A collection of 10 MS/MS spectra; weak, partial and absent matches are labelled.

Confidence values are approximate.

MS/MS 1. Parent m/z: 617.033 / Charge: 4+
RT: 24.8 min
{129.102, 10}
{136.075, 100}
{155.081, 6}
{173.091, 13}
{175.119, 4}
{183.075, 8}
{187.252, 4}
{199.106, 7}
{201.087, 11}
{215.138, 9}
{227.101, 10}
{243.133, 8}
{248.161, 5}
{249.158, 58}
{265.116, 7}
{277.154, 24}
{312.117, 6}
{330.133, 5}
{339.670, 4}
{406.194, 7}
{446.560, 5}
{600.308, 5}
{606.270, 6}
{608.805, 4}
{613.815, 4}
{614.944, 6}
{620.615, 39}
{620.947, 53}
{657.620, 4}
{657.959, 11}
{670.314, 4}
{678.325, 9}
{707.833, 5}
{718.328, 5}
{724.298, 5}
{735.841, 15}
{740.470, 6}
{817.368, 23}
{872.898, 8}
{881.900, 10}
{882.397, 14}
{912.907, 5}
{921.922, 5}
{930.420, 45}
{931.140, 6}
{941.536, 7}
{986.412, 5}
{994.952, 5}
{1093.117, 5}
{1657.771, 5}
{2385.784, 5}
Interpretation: YLEAEPEYDEEEHRE(+57.02)QITK
Confidence: long shot
Alternative assignments: YLEAEPEYDEEEH(+57.02)REQITK (long shot); YLEAEPEYDEEE(+57.02)HREQITK (long shot); YLEAEPEYDEE(+57.02)EHREQITK (long shot)
The fragments leave the site open.
Fragment assignments (best match):
{129.102, 10} y1-H2O
{136.075, 100} imm(Y)
{155.081, 6} none
{173.091, 13} int(EA-CO)
{175.119, 4} none
{183.075, 8} int(EA-H2O)
{187.252, 4} none
{199.106, 7} int(EP-CO)
{201.087, 11} int(EA)
{215.138, 9} int(IT)
{227.101, 10} int(EP)
{243.133, 8} int(LE)
{248.161, 5} y2
{249.158, 58} a2
{265.116, 7} none
{277.154, 24} b2
{312.117, 6} none
{330.133, 5} none
{339.670, 4} none
{406.194, 7} b3
{446.560, 5} none
{600.308, 5} none
{606.270, 6} b5
{608.805, 4} none
{613.815, 4} y9++
{614.944, 6} none
{620.615, 39} y14+++
{620.947, 53} y14+++ M+1
{657.620, 4} none
{657.959, 11} none
{670.314, 4} none
{678.325, 9} y10++
{707.833, 5} none
{718.328, 5} none
{724.298, 5} none
{735.841, 15} y11++
{740.470, 6} none
{817.368, 23} y12++
{872.898, 8} y13-H2O++
{881.900, 10} y13++
{882.397, 14} y13++ M+1
{912.907, 5} none
{921.922, 5} y14-NH3++
{930.420, 45} y14++
{931.140, 6} none
{941.536, 7} none
{986.412, 5} none
{994.952, 5} y15++
{1093.117, 5} none
{1657.771, 5} none
{2385.784, 5} none

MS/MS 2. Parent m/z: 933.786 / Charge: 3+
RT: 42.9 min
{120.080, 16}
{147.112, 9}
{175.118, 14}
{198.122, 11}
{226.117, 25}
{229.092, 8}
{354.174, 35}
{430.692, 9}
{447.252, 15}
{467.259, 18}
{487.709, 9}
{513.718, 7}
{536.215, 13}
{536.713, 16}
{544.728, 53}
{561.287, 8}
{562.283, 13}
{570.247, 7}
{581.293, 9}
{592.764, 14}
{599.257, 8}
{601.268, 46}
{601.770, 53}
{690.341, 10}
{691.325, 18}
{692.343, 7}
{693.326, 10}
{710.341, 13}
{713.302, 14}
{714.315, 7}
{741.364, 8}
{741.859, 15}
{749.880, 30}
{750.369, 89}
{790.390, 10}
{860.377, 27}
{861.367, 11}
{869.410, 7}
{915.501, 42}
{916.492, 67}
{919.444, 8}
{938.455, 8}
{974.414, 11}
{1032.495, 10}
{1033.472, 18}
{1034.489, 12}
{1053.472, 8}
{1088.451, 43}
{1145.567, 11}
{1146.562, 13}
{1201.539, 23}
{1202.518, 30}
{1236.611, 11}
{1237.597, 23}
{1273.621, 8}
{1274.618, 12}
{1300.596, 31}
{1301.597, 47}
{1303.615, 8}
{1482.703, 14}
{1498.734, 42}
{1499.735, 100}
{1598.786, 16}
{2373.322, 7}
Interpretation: HSM(+15.99)LNNFNNIVPQQLNEVEN(+0.98)TAQK
Confidence: very likely
Mods: oxidation on M3 and deamidation on N20 | Explained intensity: 71%
Fragment assignments:
{120.080, 16} imm(F)
{147.112, 9} y1
{175.118, 14} none
{198.122, 11} int(PQ-CO)
{226.117, 25} int(PQ)
{229.092, 8} int(NN)
{354.174, 35} int(PQQ)
{430.692, 9} b7++
{447.252, 15} y4
{467.259, 18} int(PQQL)
{487.709, 9} b8++
{513.718, 7} none
{536.215, 13} b9-NH3++
{536.713, 16} b9-NH3++ M+1
{544.728, 53} b9++
{561.287, 8} none
{562.283, 13} y5
{570.247, 7} none
{581.293, 9} none
{592.764, 14} b10-NH3++
{599.257, 8} b5
{601.268, 46} b10++
{601.770, 53} b10++ M+1
{690.341, 10} b12-H2O++
{691.325, 18} y6
{692.343, 7} none
{693.326, 10} y12-NH3++
{710.341, 13} int(PQQLNE)
{713.302, 14} b6
{714.315, 7} none
{741.364, 8} y13-H2O++
{741.859, 15} y13-NH3++
{749.880, 30} none
{750.369, 89} y13++
{790.390, 10} y7
{860.377, 27} b7
{861.367, 11} none
{869.410, 7} none
{915.501, 42} none
{916.492, 67} none
{919.444, 8} y8
{938.455, 8} none
{974.414, 11} b8
{1032.495, 10} none
{1033.472, 18} y9
{1034.489, 12} none
{1053.472, 8} none
{1088.451, 43} b9
{1145.567, 11} none
{1146.562, 13} y10
{1201.539, 23} b10
{1202.518, 30} none
{1236.611, 11} b11-CH4SO
{1237.597, 23} none
{1273.621, 8} none
{1274.618, 12} y11
{1300.596, 31} b11
{1301.597, 47} b11 M+1
{1303.615, 8} none
{1482.703, 14} y13-NH3
{1498.734, 42} none
{1499.735, 100} y13
{1598.786, 16} y14
{2373.322, 7} none

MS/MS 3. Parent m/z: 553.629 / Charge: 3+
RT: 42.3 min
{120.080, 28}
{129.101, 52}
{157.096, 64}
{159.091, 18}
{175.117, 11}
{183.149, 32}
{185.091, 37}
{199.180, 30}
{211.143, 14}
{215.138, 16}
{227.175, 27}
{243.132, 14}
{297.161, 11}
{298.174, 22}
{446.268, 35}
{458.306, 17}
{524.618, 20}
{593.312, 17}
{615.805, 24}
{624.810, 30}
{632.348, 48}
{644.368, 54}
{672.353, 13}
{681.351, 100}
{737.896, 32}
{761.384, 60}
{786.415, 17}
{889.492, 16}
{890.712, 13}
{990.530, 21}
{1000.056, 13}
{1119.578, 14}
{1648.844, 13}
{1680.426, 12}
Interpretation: none found

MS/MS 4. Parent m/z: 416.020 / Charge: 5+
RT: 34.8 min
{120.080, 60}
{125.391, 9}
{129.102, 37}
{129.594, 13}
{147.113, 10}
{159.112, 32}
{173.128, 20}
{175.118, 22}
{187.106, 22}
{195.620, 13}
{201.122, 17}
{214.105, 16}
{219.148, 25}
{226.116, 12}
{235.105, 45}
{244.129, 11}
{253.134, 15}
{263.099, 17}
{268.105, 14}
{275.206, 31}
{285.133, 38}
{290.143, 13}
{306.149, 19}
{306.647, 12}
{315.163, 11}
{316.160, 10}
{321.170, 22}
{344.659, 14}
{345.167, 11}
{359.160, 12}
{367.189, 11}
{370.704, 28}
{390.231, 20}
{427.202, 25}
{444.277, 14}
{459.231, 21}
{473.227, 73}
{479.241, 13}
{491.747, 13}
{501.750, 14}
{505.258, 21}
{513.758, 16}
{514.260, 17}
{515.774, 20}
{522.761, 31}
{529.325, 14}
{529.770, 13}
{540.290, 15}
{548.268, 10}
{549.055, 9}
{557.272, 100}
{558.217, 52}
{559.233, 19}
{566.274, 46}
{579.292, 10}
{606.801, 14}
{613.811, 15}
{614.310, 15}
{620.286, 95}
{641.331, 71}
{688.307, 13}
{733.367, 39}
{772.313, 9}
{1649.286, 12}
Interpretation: LSGLGHAHD(+57.02)LVSVIDDDKK
Confidence: long shot
Alternative assignments: LSGLGHAH(+57.02)DLVSVIDDDKK (long shot); LSGLGH(+57.02)AHDLVSVIDDDKK (long shot); (+57.02)-LSGLGHAHDLVSVIDDDKK (long shot)
The fragments leave the site open.
Fragment assignments (best match):
{120.080, 60} none
{125.391, 9} none
{129.102, 37} y1-H2O
{129.594, 13} y2-NH3++
{147.113, 10} y1
{159.112, 32} none
{173.128, 20} a2
{175.118, 22} none
{187.106, 22} y3-NH3++
{195.620, 13} y3++
{201.122, 17} b2
{214.105, 16} none
{219.148, 25} none
{226.116, 12} none
{235.105, 45} none
{244.129, 11} y4-H2O++
{253.134, 15} y4++
{263.099, 17} none
{268.105, 14} none
{275.206, 31} y2
{285.133, 38} none
{290.143, 13} none
{306.149, 19} none
{306.647, 12} none
{315.163, 11} int(SGLG)
{316.160, 10} none
{321.170, 22} none
{344.659, 14} none
{345.167, 11} none
{359.160, 12} none
{367.189, 11} y6++
{370.704, 28} none
{390.231, 20} y3
{427.202, 25} none
{444.277, 14} none
{459.231, 21} none
{473.227, 73} b9++
{479.241, 13} none
{491.747, 13} none
{501.750, 14} none
{505.258, 21} y4
{513.758, 16} none
{514.260, 17} none
{515.774, 20} none
{522.761, 31} none
{529.325, 14} none
{529.770, 13} b10++
{540.290, 15} none
{548.268, 10} none
{549.055, 9} none
{557.272, 100} none
{558.217, 52} none
{559.233, 19} none
{566.274, 46} none
{579.292, 10} none
{606.801, 14} none
{613.811, 15} b12-H2O++
{614.310, 15} b12-H2O++ M+1
{620.286, 95} y5
{641.331, 71} none
{688.307, 13} none
{733.367, 39} y6
{772.313, 9} none
{1649.286, 12} none

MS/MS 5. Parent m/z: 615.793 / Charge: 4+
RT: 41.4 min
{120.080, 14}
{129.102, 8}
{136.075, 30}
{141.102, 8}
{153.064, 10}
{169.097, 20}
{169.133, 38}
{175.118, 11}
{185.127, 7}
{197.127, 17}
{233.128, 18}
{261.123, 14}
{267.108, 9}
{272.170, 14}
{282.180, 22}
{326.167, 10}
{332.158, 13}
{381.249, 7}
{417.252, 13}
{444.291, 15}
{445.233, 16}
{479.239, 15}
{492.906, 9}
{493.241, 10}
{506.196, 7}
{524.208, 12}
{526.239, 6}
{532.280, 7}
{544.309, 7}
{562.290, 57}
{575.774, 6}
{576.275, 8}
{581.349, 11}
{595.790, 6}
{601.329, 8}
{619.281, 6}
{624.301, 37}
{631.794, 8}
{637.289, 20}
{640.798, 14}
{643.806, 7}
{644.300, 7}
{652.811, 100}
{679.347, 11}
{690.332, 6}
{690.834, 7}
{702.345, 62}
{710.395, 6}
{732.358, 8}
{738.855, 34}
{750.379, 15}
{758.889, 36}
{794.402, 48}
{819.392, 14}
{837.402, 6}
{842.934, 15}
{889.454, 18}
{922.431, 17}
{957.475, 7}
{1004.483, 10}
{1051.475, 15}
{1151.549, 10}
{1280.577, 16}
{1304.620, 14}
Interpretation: not identified

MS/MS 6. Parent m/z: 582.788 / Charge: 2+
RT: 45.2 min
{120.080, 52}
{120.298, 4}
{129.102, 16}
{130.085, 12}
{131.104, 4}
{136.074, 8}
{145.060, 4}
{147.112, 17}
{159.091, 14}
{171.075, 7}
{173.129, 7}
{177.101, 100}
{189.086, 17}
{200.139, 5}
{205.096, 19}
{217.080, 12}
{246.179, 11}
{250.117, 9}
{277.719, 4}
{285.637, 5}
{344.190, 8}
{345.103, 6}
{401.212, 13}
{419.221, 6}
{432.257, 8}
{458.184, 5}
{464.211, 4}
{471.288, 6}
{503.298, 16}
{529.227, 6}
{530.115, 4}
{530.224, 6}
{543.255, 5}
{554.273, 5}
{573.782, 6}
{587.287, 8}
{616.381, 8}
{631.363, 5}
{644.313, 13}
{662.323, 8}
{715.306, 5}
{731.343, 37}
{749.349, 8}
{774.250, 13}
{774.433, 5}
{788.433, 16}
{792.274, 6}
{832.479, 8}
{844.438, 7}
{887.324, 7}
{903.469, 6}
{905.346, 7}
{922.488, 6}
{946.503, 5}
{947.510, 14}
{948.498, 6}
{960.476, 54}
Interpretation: GFGDD(+57.02)IAWVK
Confidence: likely
Fragment assignments:
{120.080, 52} imm(F)
{120.298, 4} none
{129.102, 16} y1-H2O
{130.085, 12} y1-NH3
{131.104, 4} none
{136.074, 8} none
{145.060, 4} none
{147.112, 17} y1
{159.091, 14} imm(W)
{171.075, 7} none
{173.129, 7} none
{177.101, 100} a2
{189.086, 17} none
{200.139, 5} none
{205.096, 19} b2
{217.080, 12} none
{246.179, 11} y2
{250.117, 9} none
{277.719, 4} none
{285.637, 5} none
{344.190, 8} none
{345.103, 6} int(GDD(+57.02))
{401.212, 13} none
{419.221, 6} none
{432.257, 8} y3
{458.184, 5} int(GDD(+57.02)I)
{464.211, 4} none
{471.288, 6} none
{503.298, 16} y4
{529.227, 6} none
{530.115, 4} none
{530.224, 6} none
{543.255, 5} int(D(+57.02)IAW)
{554.273, 5} y9++
{573.782, 6} prec-H2O++
{587.287, 8} none
{616.381, 8} y5
{631.363, 5} none
{644.313, 13} none
{662.323, 8} none
{715.306, 5} b7-H2O
{731.343, 37} none
{749.349, 8} none
{774.250, 13} none
{774.433, 5} none
{788.433, 16} y6
{792.274, 6} none
{832.479, 8} none
{844.438, 7} none
{887.324, 7} none
{903.469, 6} y7
{905.346, 7} none
{922.488, 6} none
{946.503, 5} none
{947.510, 14} none
{948.498, 6} none
{960.476, 54} y8

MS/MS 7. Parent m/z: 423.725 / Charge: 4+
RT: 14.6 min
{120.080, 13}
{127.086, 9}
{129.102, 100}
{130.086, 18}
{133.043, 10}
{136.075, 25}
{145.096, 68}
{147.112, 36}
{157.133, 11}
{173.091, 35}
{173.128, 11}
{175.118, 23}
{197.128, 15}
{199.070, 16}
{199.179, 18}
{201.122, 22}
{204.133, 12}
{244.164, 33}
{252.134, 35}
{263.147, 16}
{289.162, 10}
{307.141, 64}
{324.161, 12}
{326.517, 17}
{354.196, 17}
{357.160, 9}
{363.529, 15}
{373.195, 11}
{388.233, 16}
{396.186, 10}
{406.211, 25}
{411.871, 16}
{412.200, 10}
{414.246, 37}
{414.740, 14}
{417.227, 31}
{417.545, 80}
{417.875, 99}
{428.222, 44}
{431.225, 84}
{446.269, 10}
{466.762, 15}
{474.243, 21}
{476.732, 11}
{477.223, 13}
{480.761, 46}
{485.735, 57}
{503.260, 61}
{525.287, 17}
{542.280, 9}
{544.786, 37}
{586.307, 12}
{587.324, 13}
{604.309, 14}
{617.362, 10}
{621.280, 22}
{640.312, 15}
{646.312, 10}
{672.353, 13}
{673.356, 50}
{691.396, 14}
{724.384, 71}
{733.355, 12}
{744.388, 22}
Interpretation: (+57.02)-RPYIHHVQTPVC(+57.02)K
Confidence: likely
Alternative assignments: RPYIH(+57.02)HVQTPVC(+57.02)K (long shot)
The fragments leave the site open.
Fragment assignments (best match):
{120.080, 13} none
{127.086, 9} none
{129.102, 100} y1-H2O
{130.086, 18} y1-NH3
{133.043, 10} imm(C(cam))
{136.075, 25} imm(Y)
{145.096, 68} none
{147.112, 36} y1
{157.133, 11} none
{173.091, 35} none
{173.128, 11} none
{175.118, 23} none
{197.128, 15} none
{199.070, 16} none
{199.179, 18} none
{201.122, 22} none
{204.133, 12} none
{244.164, 33} none
{252.134, 35} y4++
{263.147, 16} none
{289.162, 10} none
{307.141, 64} y2
{324.161, 12} none
{326.517, 17} none
{354.196, 17} none
{357.160, 9} int(PVC(+57.02))
{363.529, 15} b8+++
{373.195, 11} none
{388.233, 16} none
{396.186, 10} none
{406.211, 25} y3
{411.871, 16} none
{412.200, 10} none
{414.246, 37} none
{414.740, 14} none
{417.227, 31} none
{417.545, 80} none
{417.875, 99} none
{428.222, 44} none
{431.225, 84} b6++
{446.269, 10} none
{466.762, 15} none
{474.243, 21} b3
{476.732, 11} none
{477.223, 13} none
{480.761, 46} b7++
{485.735, 57} none
{503.260, 61} y4
{525.287, 17} none
{542.280, 9} none
{544.786, 37} b8++
{586.307, 12} none
{587.324, 13} b4
{604.309, 14} y5
{617.362, 10} none
{621.280, 22} none
{640.312, 15} none
{646.312, 10} none
{672.353, 13} none
{673.356, 50} none
{691.396, 14} none
{724.384, 71} b5
{733.355, 12} none
{744.388, 22} none

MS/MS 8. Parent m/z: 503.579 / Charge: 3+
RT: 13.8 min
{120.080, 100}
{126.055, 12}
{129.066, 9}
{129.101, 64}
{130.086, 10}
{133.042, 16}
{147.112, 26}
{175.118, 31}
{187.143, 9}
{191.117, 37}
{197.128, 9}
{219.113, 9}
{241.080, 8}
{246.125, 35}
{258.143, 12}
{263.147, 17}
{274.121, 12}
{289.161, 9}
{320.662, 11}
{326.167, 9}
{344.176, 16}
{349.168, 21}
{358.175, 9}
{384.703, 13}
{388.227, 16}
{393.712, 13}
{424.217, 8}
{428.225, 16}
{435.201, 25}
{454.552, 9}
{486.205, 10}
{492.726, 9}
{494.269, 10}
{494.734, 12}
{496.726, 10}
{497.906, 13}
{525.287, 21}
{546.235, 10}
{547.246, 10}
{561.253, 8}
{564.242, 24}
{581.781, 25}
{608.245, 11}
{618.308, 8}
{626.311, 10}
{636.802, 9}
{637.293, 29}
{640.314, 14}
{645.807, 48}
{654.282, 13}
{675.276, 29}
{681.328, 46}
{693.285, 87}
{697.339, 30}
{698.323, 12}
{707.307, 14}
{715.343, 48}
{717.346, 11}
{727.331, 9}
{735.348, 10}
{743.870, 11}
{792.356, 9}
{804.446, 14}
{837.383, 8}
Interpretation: FAQGLDSKDHVNR, carrying a sodium ion in place of a proton (+21.982 Da) at an undetermined site
Confidence: very likely
Fragment assignments:
{120.080, 100} imm(F)
{126.055, 12} none
{129.066, 9} none
{129.101, 64} none
{130.086, 10} none
{133.042, 16} none
{147.112, 26} none
{175.118, 31} y1
{187.143, 9} none
{191.117, 37} a2
{197.128, 9} none
{219.113, 9} b2
{241.080, 8} none
{246.125, 35} none
{258.143, 12} none
{263.147, 17} y4++
{274.121, 12} none
{289.161, 9} y2
{320.662, 11} y5++
{326.167, 9} none
{344.176, 16} none
{349.168, 21} none
{358.175, 9} none
{384.703, 13} y6++
{388.227, 16} y3
{393.712, 13} none
{424.217, 8} none
{428.225, 16} y7++
{435.201, 25} none
{454.552, 9} y12+++
{486.205, 10} none
{492.726, 9} b9++
{494.269, 10} none
{494.734, 12} none
{496.726, 10} y8++
{497.906, 13} prec-NH3+++
{525.287, 21} y4
{546.235, 10} none
{547.246, 10} none
{561.253, 8} b10++
{564.242, 24} none
{581.781, 25} y10++
{608.245, 11} none
{618.308, 8} none
{626.311, 10} none
{636.802, 9} y11-H2O++
{637.293, 29} y11-NH3++
{640.314, 14} y5
{645.807, 48} y11++
{654.282, 13} b6
{675.276, 29} none
{681.328, 46} y12++
{693.285, 87} none
{697.339, 30} none
{698.323, 12} none
{707.307, 14} none
{715.343, 48} none
{717.346, 11} none
{727.331, 9} none
{735.348, 10} none
{743.870, 11} none
{792.356, 9} none
{804.446, 14} none
{837.383, 8} none

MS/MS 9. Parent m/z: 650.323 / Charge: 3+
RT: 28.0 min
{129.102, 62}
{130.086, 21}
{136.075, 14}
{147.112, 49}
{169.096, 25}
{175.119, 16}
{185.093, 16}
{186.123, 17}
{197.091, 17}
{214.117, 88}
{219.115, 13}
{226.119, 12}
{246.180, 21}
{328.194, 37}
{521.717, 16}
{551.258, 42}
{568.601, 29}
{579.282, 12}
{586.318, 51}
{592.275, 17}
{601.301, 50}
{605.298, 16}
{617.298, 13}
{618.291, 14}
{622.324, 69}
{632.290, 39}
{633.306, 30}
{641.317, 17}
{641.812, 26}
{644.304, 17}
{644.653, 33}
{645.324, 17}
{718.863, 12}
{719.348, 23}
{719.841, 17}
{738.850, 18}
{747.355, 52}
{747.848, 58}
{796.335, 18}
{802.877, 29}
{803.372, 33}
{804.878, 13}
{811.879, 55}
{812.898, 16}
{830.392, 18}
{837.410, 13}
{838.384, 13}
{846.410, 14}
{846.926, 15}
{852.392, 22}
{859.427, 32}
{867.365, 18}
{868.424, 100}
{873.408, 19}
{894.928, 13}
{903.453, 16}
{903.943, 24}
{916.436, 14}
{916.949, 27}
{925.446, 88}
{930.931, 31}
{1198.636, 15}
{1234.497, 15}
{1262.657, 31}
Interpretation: VNLEGHVLTIEGHHEVK with a calcium ion in place of two protons (+37.947 Da) (unlocalised)
Confidence: very likely
Fragment assignments:
{129.102, 62} y1-H2O
{130.086, 21} y1-NH3
{136.075, 14} none
{147.112, 49} y1
{169.096, 25} none
{175.119, 16} none
{185.093, 16} none
{186.123, 17} a2
{197.091, 17} b2-NH3
{214.117, 88} b2
{219.115, 13} none
{226.119, 12} none
{246.180, 21} y2
{328.194, 37} none
{521.717, 16} none
{551.258, 42} none
{568.601, 29} none
{579.282, 12} y15+++
{586.318, 51} none
{592.275, 17} y10-NH3++
{601.301, 50} none
{605.298, 16} none
{617.298, 13} y16+++
{618.291, 14} none
{622.324, 69} none
{632.290, 39} none
{633.306, 30} b6-NH3
{641.317, 17} y11-H2O++
{641.812, 26} y11-NH3++
{644.304, 17} none
{644.653, 33} prec-NH3+++
{645.324, 17} none
{718.863, 12} none
{719.348, 23} none
{719.841, 17} none
{738.850, 18} y13-NH3++
{747.355, 52} y13++
{747.848, 58} none
{796.335, 18} none
{802.877, 29} y14-H2O++
{803.372, 33} y14-NH3++
{804.878, 13} none
{811.879, 55} y14++
{812.898, 16} none
{830.392, 18} none
{837.410, 13} none
{838.384, 13} none
{846.410, 14} none
{846.926, 15} none
{852.392, 22} b15++
{859.427, 32} y15-H2O++
{867.365, 18} none
{868.424, 100} y15++
{873.408, 19} none
{894.928, 13} none
{903.453, 16} none
{903.943, 24} none
{916.436, 14} y16-H2O++
{916.949, 27} none
{925.446, 88} y16++
{930.931, 31} none
{1198.636, 15} none
{1234.497, 15} none
{1262.657, 31} b12

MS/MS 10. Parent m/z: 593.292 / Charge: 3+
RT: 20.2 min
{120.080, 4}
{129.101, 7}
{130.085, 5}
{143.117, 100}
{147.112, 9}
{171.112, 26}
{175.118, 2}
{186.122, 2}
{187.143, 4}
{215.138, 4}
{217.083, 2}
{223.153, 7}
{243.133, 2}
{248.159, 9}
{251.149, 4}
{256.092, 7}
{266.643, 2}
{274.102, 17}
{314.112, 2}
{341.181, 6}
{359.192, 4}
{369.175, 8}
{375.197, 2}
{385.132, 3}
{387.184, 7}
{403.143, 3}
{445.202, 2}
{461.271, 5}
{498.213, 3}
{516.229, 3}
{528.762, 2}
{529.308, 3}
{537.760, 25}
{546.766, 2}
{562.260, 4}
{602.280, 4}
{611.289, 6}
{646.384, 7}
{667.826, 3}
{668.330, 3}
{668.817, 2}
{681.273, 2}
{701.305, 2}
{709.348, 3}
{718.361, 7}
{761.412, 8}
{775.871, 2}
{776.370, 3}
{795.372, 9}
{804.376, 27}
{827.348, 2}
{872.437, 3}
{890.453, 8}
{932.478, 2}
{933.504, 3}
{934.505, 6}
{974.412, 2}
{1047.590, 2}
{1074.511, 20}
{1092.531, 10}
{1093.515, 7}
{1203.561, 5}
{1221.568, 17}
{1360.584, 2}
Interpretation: AVGDTIEW(+15.99)EDGKNVTK
Confidence: very likely
Mods: oxidation on W8 | Explained intensity: 79%
Fragment assignments:
{120.080, 4} none
{129.101, 7} y1-H2O
{130.085, 5} y1-NH3
{143.117, 100} a2
{147.112, 9} y1
{171.112, 26} b2
{175.118, 2} none
{186.122, 2} int(GK)
{187.143, 4} int(TI-CO)
{215.138, 4} int(TI)
{217.083, 2} int(DT)
{223.153, 7} none
{243.133, 2} int(IE)
{248.159, 9} y2
{251.149, 4} none
{256.092, 7} int(GDT-H2O)
{266.643, 2} none
{274.102, 17} int(GDT)
{314.112, 2} none
{341.181, 6} none
{359.192, 4} none
{369.175, 8} none
{375.197, 2} none
{385.132, 3} none
{387.184, 7} int(GDTI)
{403.143, 3} none
{445.202, 2} int(IEW(+15.99))
{461.271, 5} y4
{498.213, 3} none
{516.229, 3} none
{528.762, 2} none
{529.308, 3} none
{537.760, 25} y9-H2O++
{546.766, 2} y9++
{562.260, 4} none
{602.280, 4} y10-H2O++
{611.289, 6} y10++
{646.384, 7} y6
{667.826, 3} y11++
{668.330, 3} y11++ M+1
{668.817, 2} none
{681.273, 2} none
{701.305, 2} none
{709.348, 3} y12-H2O++
{718.361, 7} none
{761.412, 8} y7
{775.871, 2} y13++
{776.370, 3} y13++ M+1
{795.372, 9} y14-H2O++
{804.376, 27} y14++
{827.348, 2} none
{872.437, 3} y8-H2O
{890.453, 8} y8
{932.478, 2} none
{933.504, 3} none
{934.505, 6} none
{974.412, 2} none
{1047.590, 2} none
{1074.511, 20} y9-H2O
{1092.531, 10} y9
{1093.515, 7} none
{1203.561, 5} y10-H2O
{1221.568, 17} y10
{1360.584, 2} none

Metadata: The sample was obtained from Caenorhabditis elegans. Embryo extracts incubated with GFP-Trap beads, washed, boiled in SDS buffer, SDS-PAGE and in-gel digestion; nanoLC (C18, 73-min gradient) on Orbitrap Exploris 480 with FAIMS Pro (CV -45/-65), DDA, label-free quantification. Experimental condition: material: embryos; treatment: heat stress (26 °C); extract: GFP-Trap immunoprecipitation. Proteolytic enzyme: trypsin. Fragmentation was carried out by HCD, with Orbitrap Exploris 480 as the instrument.